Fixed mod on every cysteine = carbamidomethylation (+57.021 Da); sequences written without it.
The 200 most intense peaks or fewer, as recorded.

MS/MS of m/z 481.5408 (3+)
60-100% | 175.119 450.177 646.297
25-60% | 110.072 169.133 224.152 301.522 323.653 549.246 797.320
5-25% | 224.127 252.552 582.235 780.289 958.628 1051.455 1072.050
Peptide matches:
1. NTGHQSGDPVCDR	highly likely, 90%
Share of listed intensity explained: 63%; Bond coverage: 4 of 12; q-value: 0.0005; Protein's organism: Streptomyces peucetius
Annotated peaks:
- y3, 450.177
- y5, 646.297
- y1, 175.119
- y4, 549.246
- y5++, 323.653
- imm H, 110.072
- b8, 797.320
- b8-NH3, 780.289

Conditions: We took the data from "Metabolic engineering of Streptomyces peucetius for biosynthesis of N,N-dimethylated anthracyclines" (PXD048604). The analysed material came from Streptomyces peucetius subsp. caesius. enzyme=trypsin. Recorded with HCD fragmentation (instrument: Q Exactive HF).